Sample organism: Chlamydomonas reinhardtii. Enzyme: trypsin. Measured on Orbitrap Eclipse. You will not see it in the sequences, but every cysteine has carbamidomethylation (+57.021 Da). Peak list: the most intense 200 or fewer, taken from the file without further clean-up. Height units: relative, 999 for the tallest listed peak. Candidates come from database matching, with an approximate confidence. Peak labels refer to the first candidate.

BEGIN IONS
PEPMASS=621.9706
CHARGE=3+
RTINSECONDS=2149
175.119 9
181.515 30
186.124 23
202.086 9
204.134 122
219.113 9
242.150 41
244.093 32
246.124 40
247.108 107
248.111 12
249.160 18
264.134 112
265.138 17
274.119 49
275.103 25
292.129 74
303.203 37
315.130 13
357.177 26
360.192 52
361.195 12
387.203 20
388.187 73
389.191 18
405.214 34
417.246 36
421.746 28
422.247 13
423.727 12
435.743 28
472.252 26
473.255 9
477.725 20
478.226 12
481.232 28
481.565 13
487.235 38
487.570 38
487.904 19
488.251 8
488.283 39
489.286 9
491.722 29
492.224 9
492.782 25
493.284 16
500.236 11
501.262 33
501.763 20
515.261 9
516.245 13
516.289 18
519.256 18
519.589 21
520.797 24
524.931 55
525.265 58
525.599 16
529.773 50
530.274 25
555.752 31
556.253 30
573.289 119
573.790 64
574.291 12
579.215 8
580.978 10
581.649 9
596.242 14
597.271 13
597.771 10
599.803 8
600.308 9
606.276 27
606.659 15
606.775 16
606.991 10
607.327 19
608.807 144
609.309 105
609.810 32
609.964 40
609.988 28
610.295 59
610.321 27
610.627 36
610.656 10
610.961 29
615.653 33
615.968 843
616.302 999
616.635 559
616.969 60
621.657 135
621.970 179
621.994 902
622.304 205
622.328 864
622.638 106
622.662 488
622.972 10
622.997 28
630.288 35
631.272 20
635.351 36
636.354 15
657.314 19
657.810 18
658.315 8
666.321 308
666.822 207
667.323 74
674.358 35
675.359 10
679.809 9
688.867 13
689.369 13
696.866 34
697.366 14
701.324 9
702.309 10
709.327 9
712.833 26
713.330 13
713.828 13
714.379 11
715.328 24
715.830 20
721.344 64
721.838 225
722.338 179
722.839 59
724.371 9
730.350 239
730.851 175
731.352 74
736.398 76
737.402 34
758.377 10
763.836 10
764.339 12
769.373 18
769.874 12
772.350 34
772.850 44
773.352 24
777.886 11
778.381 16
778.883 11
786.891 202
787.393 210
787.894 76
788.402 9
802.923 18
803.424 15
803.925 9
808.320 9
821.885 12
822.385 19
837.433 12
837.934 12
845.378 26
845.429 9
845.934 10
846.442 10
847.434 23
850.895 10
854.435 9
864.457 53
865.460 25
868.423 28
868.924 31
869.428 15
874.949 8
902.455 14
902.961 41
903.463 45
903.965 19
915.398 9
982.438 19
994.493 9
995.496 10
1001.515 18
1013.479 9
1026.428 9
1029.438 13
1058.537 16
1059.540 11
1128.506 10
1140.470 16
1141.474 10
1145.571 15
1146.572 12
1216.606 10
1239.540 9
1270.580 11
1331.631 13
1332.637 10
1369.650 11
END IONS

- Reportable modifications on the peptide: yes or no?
  No, there is none to report.

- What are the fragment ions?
  616.302 -> precursor-H2O(3+) isotope; 615.968 -> precursor-H2O(3+); 616.635 -> precursor-H2O(3+) 2nd isotope; 666.321 -> y13(2+); 730.350 -> y14(2+); 721.838 -> y14-NH3(2+); 787.393 -> y15(2+) isotope; 666.822 -> y13(2+) isotope; 622.304 -> precursor(3+) isotope; 786.891 -> y15(2+); 621.970 -> precursor(3+); 722.338 -> y14-NH3(2+) isotope; 730.851 -> y14(2+) isotope; 608.807 -> y12(2+); 204.134 -> y2; 573.289 -> y11(2+); 264.134 -> a2; 622.638 -> precursor(3+) 2nd isotope; 609.309 -> y12(2+) isotope; 736.398 -> y7; 787.894 -> y15(2+) 2nd isotope; 667.323 -> y13(2+) 2nd isotope; 731.352 -> y14(2+) 2nd isotope; 292.129 -> b2; 388.187 -> b3-NH3; 573.790 -> y11(2+) isotope; 721.344 -> y14-H2O(2+); 616.969 -> precursor-H2O(3+) 3rd isotope; 722.839 -> y14-NH3(2+) 2nd isotope; 525.265 -> y15(3+) isotope; 524.931 -> y15(3+); 864.457 -> y8; 360.192 -> y7-NH3(2+); 529.773 -> y10(2+); 274.119 -> b2-H2O; 772.850 -> b14-H2O(2+) isotope; 242.150 -> int(IQ); 488.283 -> y5; 487.235 -> y14(3+); 487.570 -> y14(3+) isotope; 303.203 -> y3; 417.246 -> y4; 635.351 -> y6; 630.288 -> b5-H2O; 737.402 -> y7 isotope; 405.214 -> b3; 772.350 -> b14-H2O(2+); 501.262 -> y9(2+); 244.093 -> int(QD); 609.810 -> y12(2+) 2nd isotope; 868.924 -> y16(2+) isotope; 555.752 -> b10-H2O(2+); 556.253 -> b10-H2O(2+) isotope; 491.722 -> b9-H2O(2+); 868.423 -> y16(2+); 606.276 -> b11-H2O(2+); 357.177 -> int(IQD); 845.378 -> b8-H2O; 865.460 -> y8 isotope; 275.103 -> b2-NH3; 530.274 -> y10(2+) isotope; 773.352 -> b14-H2O(2+) 2nd isotope; 715.328 -> b13-H2O(2+); 186.124 -> y2-H2O; 847.434 -> y8-NH3; 631.272 -> b5-NH3; 501.763 -> y9(2+) isotope; 715.830 -> b13-H2O(2+) isotope; 387.203 -> b3-H2O; 657.314 -> y13-H2O(2+); 982.438 -> b9-H2O; 487.904 -> y14(3+) 2nd isotope; 822.385 -> b15-H2O(2+) isotope; 1001.515 -> y9; 389.191 -> b3-NH3 isotope; 657.810 -> y13-H2O(2+) isotope; 265.138 -> a2 isotope; 778.381 -> y15-NH3(2+); 525.599 -> y15(3+) 2nd isotope; 1058.537 -> y10; 606.775 -> b11-H2O(2+) isotope; 636.354 -> y6 isotope; 1145.571 -> y11; 869.428 -> y16(2+) 2nd isotope; 1331.631 -> y13; 516.245 -> b4-NH3; 315.130 -> int(QDA); 574.291 -> y11(2+) 2nd isotope; 821.885 -> b15-H2O(2+); 423.727 -> y8-H2O(2+); 1146.572 -> y11 isotope; 1059.540 -> y10 isotope; 777.886 -> y15-H2O(2+); 778.883 -> y15-NH3(2+) isotope; 1216.606 -> y12; 1332.637 -> y13 isotope; 1128.506 -> b10; 702.309 -> b6-NH3; 622.972 -> precursor(3+) 3rd isotope; 489.286 -> y5 isotope; 219.113 -> int(FA); 600.308 -> y12-H2O(2+) isotope; 701.324 -> b6-H2O; 679.809 -> b12-H2O(2+); 492.224 -> b9-H2O(2+) isotope; 788.402 -> y15(2+) 3rd isotope; 515.261 -> b4-H2O; 658.315 -> y13-H2O(2+) 2nd isotope; 599.803 -> y12-H2O(2+)

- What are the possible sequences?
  {"QYIQDASGHQTFANVGK": "99%"}